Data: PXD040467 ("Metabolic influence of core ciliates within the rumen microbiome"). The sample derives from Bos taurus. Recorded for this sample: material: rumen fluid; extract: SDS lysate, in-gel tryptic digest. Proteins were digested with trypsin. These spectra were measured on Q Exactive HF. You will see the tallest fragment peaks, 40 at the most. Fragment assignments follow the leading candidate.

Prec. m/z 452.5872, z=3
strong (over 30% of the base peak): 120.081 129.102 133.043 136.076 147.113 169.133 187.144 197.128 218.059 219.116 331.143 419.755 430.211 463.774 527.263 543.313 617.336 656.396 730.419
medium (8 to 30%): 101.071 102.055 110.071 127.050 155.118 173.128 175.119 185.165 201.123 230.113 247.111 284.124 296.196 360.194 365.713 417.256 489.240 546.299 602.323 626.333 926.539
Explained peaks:
147.113 → y_1
417.256 → y_3
546.299 → y_4
617.336 → y_5
730.419 → y_6
365.713 → y_6 2+
926.539 → y_8
463.774 → y_8 2+
218.059 → b_2
331.143 → b_3
430.211 → b_4
527.263 → b_5
626.333 → b_6
129.102 → y_1-H2O
133.043 → a_1
169.133 → VP-CO internal
197.128 → VP internal
296.196 → VPV internal
102.055 → imm E
Putative peptide: C[Carbamidomethyl]GLVPVLAENRK - firm
PTMs: carbamidomethylation on C1; Chemical formula: C58H102N18O17S; Explained intensity: 58%; Bonds covered: 9 of 11; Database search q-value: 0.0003; Residues whose order the peaks leave open: C1-G2, N10-R11